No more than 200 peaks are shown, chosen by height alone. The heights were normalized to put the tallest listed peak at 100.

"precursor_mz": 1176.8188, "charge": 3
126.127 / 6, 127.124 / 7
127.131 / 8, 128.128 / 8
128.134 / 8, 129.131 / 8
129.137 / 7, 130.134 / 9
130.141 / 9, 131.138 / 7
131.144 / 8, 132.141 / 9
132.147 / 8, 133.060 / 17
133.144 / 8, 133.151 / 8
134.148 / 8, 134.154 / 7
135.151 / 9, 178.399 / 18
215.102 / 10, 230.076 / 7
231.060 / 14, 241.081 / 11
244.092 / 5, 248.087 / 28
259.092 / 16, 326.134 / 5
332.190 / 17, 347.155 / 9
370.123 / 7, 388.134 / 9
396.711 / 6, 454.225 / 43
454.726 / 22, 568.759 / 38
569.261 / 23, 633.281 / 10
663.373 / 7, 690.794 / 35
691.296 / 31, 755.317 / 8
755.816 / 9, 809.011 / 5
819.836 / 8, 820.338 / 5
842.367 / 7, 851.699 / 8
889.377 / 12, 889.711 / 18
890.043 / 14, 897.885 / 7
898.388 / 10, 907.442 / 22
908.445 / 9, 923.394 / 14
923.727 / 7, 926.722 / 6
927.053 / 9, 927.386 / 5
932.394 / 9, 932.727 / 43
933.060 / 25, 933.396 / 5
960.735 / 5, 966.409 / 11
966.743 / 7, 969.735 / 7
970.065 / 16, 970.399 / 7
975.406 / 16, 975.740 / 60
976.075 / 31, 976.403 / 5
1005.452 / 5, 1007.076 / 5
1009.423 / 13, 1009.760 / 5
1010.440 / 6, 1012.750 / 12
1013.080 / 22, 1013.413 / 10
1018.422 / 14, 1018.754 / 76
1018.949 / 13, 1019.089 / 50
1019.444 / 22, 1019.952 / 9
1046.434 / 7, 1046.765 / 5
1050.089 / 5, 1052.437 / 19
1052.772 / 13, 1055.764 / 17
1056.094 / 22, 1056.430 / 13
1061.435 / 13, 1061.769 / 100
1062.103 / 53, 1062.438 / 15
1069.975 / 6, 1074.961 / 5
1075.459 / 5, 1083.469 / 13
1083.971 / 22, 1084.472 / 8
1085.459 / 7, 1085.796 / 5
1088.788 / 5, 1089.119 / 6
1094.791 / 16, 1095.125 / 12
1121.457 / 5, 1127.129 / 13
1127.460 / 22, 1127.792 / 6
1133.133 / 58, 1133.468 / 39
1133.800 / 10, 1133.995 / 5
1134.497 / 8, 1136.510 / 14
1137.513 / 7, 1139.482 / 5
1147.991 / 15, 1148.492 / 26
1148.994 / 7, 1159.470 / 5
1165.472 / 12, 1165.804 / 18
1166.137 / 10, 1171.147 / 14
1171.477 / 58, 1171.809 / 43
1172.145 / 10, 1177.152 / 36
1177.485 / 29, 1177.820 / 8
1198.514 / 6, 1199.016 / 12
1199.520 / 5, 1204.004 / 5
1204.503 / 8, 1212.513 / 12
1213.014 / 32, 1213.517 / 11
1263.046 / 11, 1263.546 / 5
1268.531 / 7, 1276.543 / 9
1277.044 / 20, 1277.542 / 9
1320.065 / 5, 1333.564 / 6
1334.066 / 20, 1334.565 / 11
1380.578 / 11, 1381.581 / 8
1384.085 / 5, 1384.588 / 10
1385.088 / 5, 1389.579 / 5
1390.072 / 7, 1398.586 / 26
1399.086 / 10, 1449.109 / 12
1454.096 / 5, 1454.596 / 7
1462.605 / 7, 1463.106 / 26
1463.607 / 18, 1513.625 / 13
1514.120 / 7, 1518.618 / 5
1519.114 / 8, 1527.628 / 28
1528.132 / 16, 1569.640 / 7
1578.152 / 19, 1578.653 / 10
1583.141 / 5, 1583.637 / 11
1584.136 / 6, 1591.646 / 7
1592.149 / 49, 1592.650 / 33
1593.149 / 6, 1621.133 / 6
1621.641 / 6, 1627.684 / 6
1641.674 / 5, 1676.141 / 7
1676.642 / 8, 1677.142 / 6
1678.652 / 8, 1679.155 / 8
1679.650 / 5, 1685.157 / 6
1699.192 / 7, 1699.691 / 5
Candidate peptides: {"[TMTpro]-SRDEDNDEDEERLEEEEQNEEEEVDN": "confident, 99%"}
Modified residues: a TMTpro tag on the N-terminus | Molecular formula: C131[13C]7H211N37[15N]2O69 | Calculated monoisotopic mass: 3527.4376 Da | Share of listed intensity explained: 38% | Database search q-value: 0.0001 | Protein: DNA polymerase epsilon subunit 3 (POLE3, Q9NRF9) | Location: 122-147 | Organism: Homo sapiens | Measured neutral mass: 3527.435 Da | Order not shown by the fragments: S1-D3, N6-D7, L13-E14, D25-N26
Fragment annotation:
* 1171.477 = precursor-NH3+++ isotope
* 454.225 = b5++
* 1171.809 = precursor-NH3+++ 2nd isotope
* 568.759 = b7++
* 690.794 = b9++
* 1213.014 = b17++ isotope
* 691.296 = b9++ isotope
* 248.087 = y2+
* 1148.492 = b16++ isotope
* 569.261 = b7++ isotope
* 1083.971 = b15++ isotope
* 454.726 = b5++ isotope
* 1019.444 = b14++ isotope
* 907.442 = b5+
* 1277.044 = b18++ isotope
* 332.190 = b3++
* 1147.991 = b16++
* 1171.147 = precursor-NH3+++
* 231.060 = y2-NH3+
* 1136.510 = b7+
* 1083.469 = b15++
* 1018.949 = b14++
* 889.377 = b12-NH3++
* 1212.513 = b17++
* 1213.517 = b17++ 2nd isotope
* 1583.637 = b23-NH3++ isotope
* 1380.578 = b9+
* 633.281 = b8++
* 1172.145 = precursor-NH3+++ 3rd isotope
* 898.388 = b12++ isotope
* 130.141 = reporter
* 908.445 = b5+ isotope
* 1019.952 = b14++ 2nd isotope
* 1277.542 = b18++ 2nd isotope
* 132.141 = reporter
* 1276.543 = b18++
* 135.151 = reporter
* 347.155 = y3+
* 755.816 = b10++ isotope
* 388.134 = int EEE
* 130.134 = reporter
* 129.131 = reporter
* 1084.472 = b15++ 2nd isotope
* 128.134 = reporter
* 1519.114 = b22-NH3++ isotope
* 1204.503 = b17-NH3++ isotope
* 131.144 = reporter
* 755.317 = b10++
* 128.128 = reporter
* 133.144 = reporter
* 819.836 = b11++
* 1381.581 = b9+ isotope
* 133.151 = reporter
* 132.147 = reporter
* 134.148 = reporter
* 127.131 = reporter
* 129.137 = reporter
* 134.154 = reporter
* 127.124 = reporter
* 131.138 = reporter
* 1591.646 = b23++
* 1454.596 = b21-NH3++ isotope
* 370.123 = int EEE-H2O
* 663.373 = b3+
* 1390.072 = b20-NH3++ isotope
* 897.885 = b12++
* 1462.605 = b21++
* 1148.994 = b16++ 2nd isotope
* 230.076 = y2-H2O+
* 1137.513 = b7+ isotope
* 1584.136 = b23-NH3++ 2nd isotope
* 126.127 = reporter
* 1010.440 = b14-NH3++
* 1333.564 = b19++
* 396.711 = b4++
* 1139.482 = b16-NH3++
* 820.338 = b11++ isotope
* 1075.459 = b15-NH3++ isotope
* 1454.096 = b21-NH3++
* 1518.618 = b22-NH3++
* 1583.141 = b23-NH3++
* 1074.961 = b15-NH3++
* 1204.004 = b17-NH3++
* 1389.579 = b20-NH3++

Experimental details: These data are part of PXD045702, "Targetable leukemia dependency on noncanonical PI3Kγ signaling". Sample origin: Homo sapiens. Sample details: extract: phosphopeptide enrichment (Fe-NTA). Digestion was done with trypsin. The measurements used Orbitrap Fusion Lumos as the mass spectrometer and HCD for fragmentation.